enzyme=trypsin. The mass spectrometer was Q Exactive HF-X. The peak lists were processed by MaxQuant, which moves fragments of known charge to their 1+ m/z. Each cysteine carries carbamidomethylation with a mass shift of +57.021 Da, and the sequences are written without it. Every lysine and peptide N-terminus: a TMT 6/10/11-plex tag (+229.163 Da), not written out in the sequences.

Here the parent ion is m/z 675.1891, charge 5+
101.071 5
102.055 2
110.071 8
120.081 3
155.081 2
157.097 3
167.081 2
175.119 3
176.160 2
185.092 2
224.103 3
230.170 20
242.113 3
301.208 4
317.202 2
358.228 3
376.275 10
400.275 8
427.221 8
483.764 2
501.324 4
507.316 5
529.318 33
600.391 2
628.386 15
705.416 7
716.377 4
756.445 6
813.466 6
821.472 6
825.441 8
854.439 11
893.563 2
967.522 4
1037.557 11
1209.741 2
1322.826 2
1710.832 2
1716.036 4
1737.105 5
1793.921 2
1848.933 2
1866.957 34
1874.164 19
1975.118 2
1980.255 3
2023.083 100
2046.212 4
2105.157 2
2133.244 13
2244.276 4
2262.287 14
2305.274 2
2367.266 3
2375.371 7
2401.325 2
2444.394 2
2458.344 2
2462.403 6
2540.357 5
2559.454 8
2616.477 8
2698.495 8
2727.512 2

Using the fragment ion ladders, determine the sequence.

The precursor ion (m/z 675.1891, charge 5+) has a neutral mass of 3370.909 Da.

The y-ion series, read from the C-terminus, with a start of 19.018 (water plus a proton):
y1 376.275: +357.257 = K(+229.16)
y2 507.316: +131.041 = M
y4 705.416: +198.100 = a mass that would fit P + T
y6 1209.741: +504.325 = a mass that would fit F + K(+229.16)
y7 1322.826: +113.085 = L/I
y9 1737.105: +414.279 = a mass that would fit G + K(+229.16)
y10 1874.164: +137.059 = H
y12 2046.212: +172.048 = a mass that would fit D + G
y13 2133.244: +87.032 = S
y14 2262.287: +129.043 = E
y15 2375.371: +113.084 = L/I
y16 2462.403: +87.032 = S
y17 2559.454: +97.051 = P
y18 2616.477: +57.023 = G
The last y ion falls 755.44 short of MH+, which corresponds to a gap that this step does not resolve

Reading from the N-terminal end, the b series starts at a proton (1.007):
b1 301.208: +300.201 = A with the terminal +229.16
b2 400.275: +99.067 = V
b3 529.318: +129.043 = E
b4 628.386: +99.068 = V
b5 756.445: +128.059 = Q
b6 813.466: +57.021 = G

Reading, N- to C-terminus: AVEVQGPSLES[172.048]H[414.279]L[504.325][198.100]MK (unresolved stretches are given as masses). L = Leu or Ile.

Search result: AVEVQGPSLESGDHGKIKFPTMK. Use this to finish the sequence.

172.048 = GD (calculated 172.048)
414.279 = GK[+229.1629] (calculated 414.279)
504.325 = K[+229.1629]F (calculated 504.326)
198.100 = PT (calculated 198.100)
The peptide's calculated mass is 3370.909 Da.

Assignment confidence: 0.99
Peak labels:
376.28	y1 +K
507.32	y2 +M
705.42	y4 +PT
1209.74	y6 +KF
1322.83	y7 +I
1737.11	y9 +GK
1874.16	y10 +H
2046.21	y12 +GD
2133.24	y13 +S
2262.29	y14 +E
2375.37	y15 +L
2462.40	y16 +S
821.47	y16^3
2559.45	y17 +P
2616.48	y18 +G
301.21	b1 +A
400.28	b2 +V
529.32	b3 +E
628.39	b4 +V
756.45	b5 +Q
813.47	b6 +G
2244.28	y14-H2O
2444.39	y16-H2O
2727.51	y19-NH3
501.32	a3
600.39	a4
155.08	internal GP
157.10	internal PS-CO
167.08	internal PS-H2O
185.09	internal PS
224.10	internal GPS-H2O
242.11	internal GPS
427.22	internal PSLE
101.07	imm Q
102.06	imm E
110.07	imm H
120.08	imm F
230.17	intact tag